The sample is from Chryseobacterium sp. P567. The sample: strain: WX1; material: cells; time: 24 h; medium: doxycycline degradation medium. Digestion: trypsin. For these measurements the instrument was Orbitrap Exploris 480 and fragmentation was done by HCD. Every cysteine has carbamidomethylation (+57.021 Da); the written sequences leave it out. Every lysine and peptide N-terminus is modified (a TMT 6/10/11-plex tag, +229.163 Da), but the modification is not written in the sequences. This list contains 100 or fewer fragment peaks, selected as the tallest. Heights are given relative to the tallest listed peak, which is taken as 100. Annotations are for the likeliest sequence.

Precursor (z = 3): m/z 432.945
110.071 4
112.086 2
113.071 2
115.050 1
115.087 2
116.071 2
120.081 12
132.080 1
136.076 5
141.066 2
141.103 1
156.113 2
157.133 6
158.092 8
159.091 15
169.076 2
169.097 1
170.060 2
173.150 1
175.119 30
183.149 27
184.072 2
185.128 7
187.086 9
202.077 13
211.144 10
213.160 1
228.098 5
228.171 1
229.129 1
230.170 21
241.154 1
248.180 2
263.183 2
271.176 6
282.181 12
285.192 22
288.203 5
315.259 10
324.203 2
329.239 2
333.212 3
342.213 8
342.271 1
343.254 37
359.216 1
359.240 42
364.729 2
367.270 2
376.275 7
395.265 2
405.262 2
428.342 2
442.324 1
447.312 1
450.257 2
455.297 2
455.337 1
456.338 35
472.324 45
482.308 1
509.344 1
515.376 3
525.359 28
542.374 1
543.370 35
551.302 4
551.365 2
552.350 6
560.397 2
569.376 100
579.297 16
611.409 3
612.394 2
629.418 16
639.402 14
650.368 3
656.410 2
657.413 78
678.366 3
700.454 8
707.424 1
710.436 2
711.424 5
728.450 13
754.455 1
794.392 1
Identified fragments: immonium R-NH3 (112.086); int. AP-CO (141.103); int. IA-CO (157.133); y1-NH3 (158.092); int. AP (169.097); y1 (175.119); int. PI-CO (183.149); int. IA (185.128); int. PI (211.144); intact tag (230.170); y2-NH3 (271.176); int. API (282.181); y5²⁺ (285.192); y2 (288.203); a1 (315.259); y3-NH3 (342.213); b1 (343.254); y3 (359.240); int. PIAL (395.265); a2 (428.342); y4-NH3 (455.297); b2 (456.338); y4 (472.324); a3 (515.376); b3-H2O (525.359); b3 (543.370); y5-NH3 (552.350); y5 (569.376); a4 (629.418); b4-H2O (639.402); b4 (657.413); a5 (700.454); b5-H2O (710.436); b5-NH3 (711.424); b5 (728.450); y7 (754.455)
Proposed peptide: ILSNAPIALR 99%
Matched intensity: 80% | Bonds covered: 9 of 9 | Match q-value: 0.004 | Specificity: one end was not made by the enzyme | Stretches of unproven order: none